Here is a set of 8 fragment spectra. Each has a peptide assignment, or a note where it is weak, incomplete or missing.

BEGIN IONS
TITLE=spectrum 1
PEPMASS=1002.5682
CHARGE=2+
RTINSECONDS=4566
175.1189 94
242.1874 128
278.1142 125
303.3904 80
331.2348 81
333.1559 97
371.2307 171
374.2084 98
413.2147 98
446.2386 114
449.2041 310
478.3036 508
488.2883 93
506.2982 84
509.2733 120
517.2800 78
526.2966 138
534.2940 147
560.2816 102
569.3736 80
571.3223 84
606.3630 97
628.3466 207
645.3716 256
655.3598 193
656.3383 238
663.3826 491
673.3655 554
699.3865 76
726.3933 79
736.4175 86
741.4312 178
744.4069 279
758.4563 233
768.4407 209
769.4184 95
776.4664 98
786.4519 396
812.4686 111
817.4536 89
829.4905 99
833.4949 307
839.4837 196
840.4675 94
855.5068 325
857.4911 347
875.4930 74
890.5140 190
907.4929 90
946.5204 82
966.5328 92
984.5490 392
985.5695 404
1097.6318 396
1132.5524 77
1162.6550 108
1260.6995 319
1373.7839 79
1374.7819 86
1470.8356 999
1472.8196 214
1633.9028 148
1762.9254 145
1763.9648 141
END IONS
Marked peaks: 175.1189 y1 +R, 569.3736 y5, 855.5068 y9, 984.5490 y10 +E, 1097.6318 y11 +I, 1260.6995 y12 +Y, 1373.7839 y13 +L, 1470.8356 y14 +P, 1633.9028 y15 +Y, 817.4536 y15^2, 1762.9254 y16 +E, 242.1874 b2 +IK, 371.2307 b3 +E, 534.2940 b4 +Y, 907.4929 b7 +PLY, 966.5328 y10-18, 506.2982 a4, 374.2084 internal YPL, 1374.7819 y13+i
Best candidate: IKEYPLYIEGGATPVVVR
Estimated confidence: confident, 99%
Mass error: +6.3 ppm
Backbone bonds with an ion: 10 of 17

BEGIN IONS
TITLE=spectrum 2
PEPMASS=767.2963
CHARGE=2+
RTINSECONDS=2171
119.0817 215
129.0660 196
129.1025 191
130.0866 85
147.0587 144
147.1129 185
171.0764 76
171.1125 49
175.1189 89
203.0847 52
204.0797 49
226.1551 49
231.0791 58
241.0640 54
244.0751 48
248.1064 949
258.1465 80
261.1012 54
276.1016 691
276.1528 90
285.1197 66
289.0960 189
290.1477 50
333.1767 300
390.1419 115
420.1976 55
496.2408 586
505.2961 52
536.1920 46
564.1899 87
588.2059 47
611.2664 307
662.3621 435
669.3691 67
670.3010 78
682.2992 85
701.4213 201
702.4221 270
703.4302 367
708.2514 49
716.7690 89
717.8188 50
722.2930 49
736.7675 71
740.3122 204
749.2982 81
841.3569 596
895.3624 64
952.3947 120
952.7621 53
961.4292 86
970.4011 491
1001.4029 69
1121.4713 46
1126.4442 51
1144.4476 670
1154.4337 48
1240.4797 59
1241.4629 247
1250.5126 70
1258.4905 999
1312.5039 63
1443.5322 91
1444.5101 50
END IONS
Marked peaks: 147.1129 y1 +K, 276.1528 y2 +E, 333.1767 y3 +G, 496.2408 y4 +Y, 611.2664 y5 +D, 740.3122 y6 +E, 841.3569 y7 +T, 970.4011 y8 +E, 1144.4476 y9 +C[Propionamide], 1258.4905 y10 +N, 716.7690 y11^2 +C[Propionamide], 276.1016 b2 +TC[Propionamide], 390.1419 b3 +N, 564.1899 b4 +C[Propionamide], 129.1025 y1-18, 130.0866 y1-17, 258.1465 y2-18, 722.2930 y6-18, 952.3947 y8-18, 1126.4442 y9-18, 1240.4797 y10-18, 1241.4629 y10-17, 708.2514 y11-17^2, 248.1064 a2, 536.1920 a4, 261.1012 internal C[Propionamide]N-28, 289.0960 internal C[Propionamide]N
Best candidate: TC[Propionamide]NC[Propionamide]ETEDYGEK
Estimated confidence: confident, 99%
Mass error: +1.4 ppm
Backbone bonds with an ion: 11 of 11

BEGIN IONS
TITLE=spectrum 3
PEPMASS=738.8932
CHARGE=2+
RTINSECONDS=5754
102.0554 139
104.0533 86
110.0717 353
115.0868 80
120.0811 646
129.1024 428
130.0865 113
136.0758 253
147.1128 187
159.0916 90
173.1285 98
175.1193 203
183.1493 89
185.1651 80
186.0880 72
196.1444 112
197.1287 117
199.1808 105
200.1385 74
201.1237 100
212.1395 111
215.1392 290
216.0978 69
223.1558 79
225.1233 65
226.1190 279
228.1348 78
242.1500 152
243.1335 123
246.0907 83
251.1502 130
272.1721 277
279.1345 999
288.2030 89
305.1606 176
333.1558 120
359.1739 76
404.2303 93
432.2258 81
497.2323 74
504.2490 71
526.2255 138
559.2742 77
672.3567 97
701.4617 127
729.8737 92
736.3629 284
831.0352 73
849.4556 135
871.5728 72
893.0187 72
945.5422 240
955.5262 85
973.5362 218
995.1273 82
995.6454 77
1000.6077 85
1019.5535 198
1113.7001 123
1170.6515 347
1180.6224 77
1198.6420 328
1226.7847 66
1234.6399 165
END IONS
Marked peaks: 175.1193 y1 +R, 272.1721 y2 +P, 246.0907 b2 +C[Propionamide]A, 359.1739 b3 +I, 729.8737 p-18^2, 120.0811 imm. F, 159.0916 imm. W
Best candidate: C[Propionamide]AIALWFTLDPR
Estimated confidence: tentative, 50%

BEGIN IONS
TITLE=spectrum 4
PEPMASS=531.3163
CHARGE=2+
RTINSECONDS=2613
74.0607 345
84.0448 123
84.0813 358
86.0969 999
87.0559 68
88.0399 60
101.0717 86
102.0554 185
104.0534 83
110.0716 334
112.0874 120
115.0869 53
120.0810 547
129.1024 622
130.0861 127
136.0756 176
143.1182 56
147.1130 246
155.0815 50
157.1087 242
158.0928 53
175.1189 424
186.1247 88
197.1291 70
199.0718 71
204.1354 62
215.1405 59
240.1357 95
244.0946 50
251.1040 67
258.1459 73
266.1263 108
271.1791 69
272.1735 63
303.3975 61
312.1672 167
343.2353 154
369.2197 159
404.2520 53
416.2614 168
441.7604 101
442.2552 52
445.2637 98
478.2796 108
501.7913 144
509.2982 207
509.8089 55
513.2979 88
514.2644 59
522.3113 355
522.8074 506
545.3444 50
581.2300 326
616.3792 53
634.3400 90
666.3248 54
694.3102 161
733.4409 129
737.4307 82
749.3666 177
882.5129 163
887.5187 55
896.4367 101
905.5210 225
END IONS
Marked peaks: 175.1189 y1 +R, 737.4307 y7, 369.2197 y7^2, 905.5210 y9 +PA, 733.4409 b7, 887.5187 b9 +PG, 157.1087 y1-18, 158.0928 y1-17, 312.1672 y3-17, 522.3113 p-18^2, 522.8074 p-17^2, 74.0607 imm. T, 86.0969 imm. L/I, 112.0874 imm. R-17
Best candidate: RPAPPLTPGR
Estimated confidence: fairly confident, 90%
Mass error: +3.7 ppm
Backbone bonds with an ion: 4 of 9

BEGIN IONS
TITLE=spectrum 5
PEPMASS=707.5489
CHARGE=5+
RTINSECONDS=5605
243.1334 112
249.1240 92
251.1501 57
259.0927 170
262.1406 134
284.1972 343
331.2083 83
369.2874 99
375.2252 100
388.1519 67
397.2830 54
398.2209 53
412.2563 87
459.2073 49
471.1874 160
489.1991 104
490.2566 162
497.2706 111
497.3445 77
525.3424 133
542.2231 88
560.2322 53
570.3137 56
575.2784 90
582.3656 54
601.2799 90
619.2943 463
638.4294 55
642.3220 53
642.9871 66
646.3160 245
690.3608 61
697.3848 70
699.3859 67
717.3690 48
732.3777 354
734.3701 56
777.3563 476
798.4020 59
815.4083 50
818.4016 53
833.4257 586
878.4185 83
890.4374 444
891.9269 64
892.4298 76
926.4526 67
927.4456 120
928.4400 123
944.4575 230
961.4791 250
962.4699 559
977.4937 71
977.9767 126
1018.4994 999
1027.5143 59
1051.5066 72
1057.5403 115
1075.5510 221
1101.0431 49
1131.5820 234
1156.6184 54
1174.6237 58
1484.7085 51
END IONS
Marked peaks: 262.1406 y2 +DK, 375.2252 y3 +I, 490.2566 y4 +D, 619.2943 y5 +E, 732.3777 y6 +L, 833.4257 y7 +T, 962.4699 y8 +E, 1075.5510 y9 +L, 1174.6237 y10 +V, 259.0927 b2 +EE, 601.2799 b10^2, 815.4083 y7-18, 944.4575 y8-18, 1057.5403 y9-18, 1156.6184 y10-18, 388.1519 b3-18, 489.1991 b4-18, 560.2322 b5-18, 398.2209 internal FLH, 459.2073 internal TLED
Best candidate: EEFTAFLHPEEFEHM[Oxidation]KEIVVLETLEDIDK
Estimated confidence: fairly confident, 90%
Mass error: +3.4 ppm
Backbone bonds with an ion: 11 of 28

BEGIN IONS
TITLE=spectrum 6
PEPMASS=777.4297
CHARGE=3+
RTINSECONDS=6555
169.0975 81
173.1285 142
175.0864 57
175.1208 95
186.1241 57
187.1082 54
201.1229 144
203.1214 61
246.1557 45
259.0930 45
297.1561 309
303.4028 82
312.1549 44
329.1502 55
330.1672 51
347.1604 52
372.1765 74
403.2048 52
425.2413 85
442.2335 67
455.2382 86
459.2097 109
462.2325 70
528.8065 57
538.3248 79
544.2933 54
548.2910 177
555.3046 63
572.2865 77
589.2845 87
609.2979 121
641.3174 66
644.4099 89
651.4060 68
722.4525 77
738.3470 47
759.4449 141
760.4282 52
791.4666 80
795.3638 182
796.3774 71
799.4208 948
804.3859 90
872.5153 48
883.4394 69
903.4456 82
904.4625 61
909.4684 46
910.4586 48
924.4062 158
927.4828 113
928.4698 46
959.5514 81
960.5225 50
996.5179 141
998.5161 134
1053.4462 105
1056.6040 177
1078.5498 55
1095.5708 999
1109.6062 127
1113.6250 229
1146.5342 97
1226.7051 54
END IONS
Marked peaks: 175.1208 y1 +R, 644.4099 y6, 759.4449 y7 +D, 872.5153 y8 +I, 959.5514 y9 +S, 1056.6040 y10 +P, 528.8065 y10^2, 1113.6250 y11 +G, 1226.7051 y12 +L, 203.1214 a2
Best candidate: VMPFANLMSLLGPSIDSVAVLR
Estimated confidence: fairly confident, 90%
Mass error: +5.8 ppm
Backbone bonds with an ion: 8 of 21

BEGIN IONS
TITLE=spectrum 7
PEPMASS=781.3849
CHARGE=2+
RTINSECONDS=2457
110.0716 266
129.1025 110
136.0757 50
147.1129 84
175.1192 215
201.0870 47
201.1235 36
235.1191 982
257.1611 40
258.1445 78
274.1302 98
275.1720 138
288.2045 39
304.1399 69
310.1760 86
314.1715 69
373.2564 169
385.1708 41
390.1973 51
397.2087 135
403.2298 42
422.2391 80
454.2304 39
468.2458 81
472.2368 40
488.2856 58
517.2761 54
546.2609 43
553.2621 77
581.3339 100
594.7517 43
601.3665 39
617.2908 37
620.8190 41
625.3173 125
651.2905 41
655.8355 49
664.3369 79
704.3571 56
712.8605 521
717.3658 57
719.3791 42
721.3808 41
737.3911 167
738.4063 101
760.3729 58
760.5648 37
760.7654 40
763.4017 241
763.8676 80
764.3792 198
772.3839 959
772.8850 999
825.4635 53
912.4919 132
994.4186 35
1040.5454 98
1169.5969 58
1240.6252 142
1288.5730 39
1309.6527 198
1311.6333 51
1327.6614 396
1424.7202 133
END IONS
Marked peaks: 175.1192 y1 +R, 373.2564 y3 +VV, 488.2856 y4 +D, 601.3665 y5 +I, 825.4635 y7 +SH, 912.4919 y8 +S, 1040.5454 y9 +Q, 1169.5969 y10 +E, 1240.6252 y11 +A, 620.8190 y11^2, 1327.6614 y12 +S, 664.3369 y12^2, 1424.7202 y13 +P, 712.8605 y13^2, 235.1191 b2 +HP, 1288.5730 b12, 257.1611 y2-17, 1309.6527 y12-18, 704.3571 y13-17^2, 304.1399 b3-18, 772.3839 p-18^2, 772.8850 p-17^2, 201.0870 internal AE, 314.1715 internal DVV, 385.1708 internal PSAE, 110.0716 imm. H
Best candidate: HPSAEQSSHIDVVR
Estimated confidence: fairly confident, 90%
Mass error: -5.9 ppm
Backbone bonds with an ion: 12 of 13

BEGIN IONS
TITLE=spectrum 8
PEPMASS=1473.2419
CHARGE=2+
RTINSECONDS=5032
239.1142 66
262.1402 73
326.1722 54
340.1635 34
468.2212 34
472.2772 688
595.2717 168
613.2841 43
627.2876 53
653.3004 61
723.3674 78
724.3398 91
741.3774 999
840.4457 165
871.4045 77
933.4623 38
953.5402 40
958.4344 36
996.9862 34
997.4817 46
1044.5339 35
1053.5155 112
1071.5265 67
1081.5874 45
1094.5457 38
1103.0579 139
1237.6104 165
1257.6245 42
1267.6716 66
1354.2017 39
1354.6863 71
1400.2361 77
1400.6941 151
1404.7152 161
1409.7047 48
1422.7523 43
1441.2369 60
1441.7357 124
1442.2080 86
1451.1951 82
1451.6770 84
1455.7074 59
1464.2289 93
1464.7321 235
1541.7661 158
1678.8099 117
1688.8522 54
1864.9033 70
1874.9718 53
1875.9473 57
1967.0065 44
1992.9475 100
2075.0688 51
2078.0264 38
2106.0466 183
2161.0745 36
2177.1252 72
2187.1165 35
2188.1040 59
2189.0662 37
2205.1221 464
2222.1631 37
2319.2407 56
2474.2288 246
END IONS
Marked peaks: 262.1402 y2 +DK, 472.2772 y4 +PL, 741.3774 y7 +PGD, 840.4457 y8 +V, 953.5402 y9 +I, 1081.5874 y10 +Q, 1267.6716 y11 +W, 1688.8522 y14 +FHH, 1874.9718 y16 +SV, 2075.0688 y18 +SL, 2222.1631 y19 +F, 1354.2017 y24^2, 239.1142 b2 +TH, 340.1635 b3 +T, 468.2212 b4 +Q, 653.3004 b6 +GQ, 724.3398 b7 +A, 871.4045 b8 +F, 958.4344 b9 +S, 1071.5265 b10 +L, 1257.6245 b12 +SV, 1404.7152 b13 +F, 1541.7661 b14 +H, 1678.8099 b15 +H, 1864.9033 b16 +W, 1992.9475 b17 +Q, 996.9862 b17^2, 2106.0466 b18 +I, 1053.5155 b18^2, 2205.1221 b19 +V, 1103.0579 b19^2, 2474.2288 b22 +PGD, 1237.6104 b22^2, 627.2876 y6-17, 723.3674 y7-18, 1044.5339 b18-18^2, 2187.1165 b19-18, 2188.1040 b19-17, 1094.5457 b19-17^2, 1464.2289 p-18^2, 1464.7321 p-17^2, 326.1722 internal DPL, 595.2717 internal PGDPLD, 997.4817 b17^2+i
Best candidate: THTQGQAFSLSVFHHWQIVPGDPLDK
Estimated confidence: confident, 99%
Mass error: +2.5 ppm
Backbone bonds with an ion: 18 of 25

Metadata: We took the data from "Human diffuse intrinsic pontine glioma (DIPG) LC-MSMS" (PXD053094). In terms of species, the sample is from Homo sapiens. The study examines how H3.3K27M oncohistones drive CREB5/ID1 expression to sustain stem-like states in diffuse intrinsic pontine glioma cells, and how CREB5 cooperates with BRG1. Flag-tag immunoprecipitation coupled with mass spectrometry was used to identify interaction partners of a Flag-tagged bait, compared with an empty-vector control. Conditions of this sample: material: anti-Flag immunoprecipitate from whole-cell lysate; extract: Flag affinity pull-down, SDS-PAGE gel bands. Protease for the digest: trypsin. Instrument: Q Exactive HF, HCD.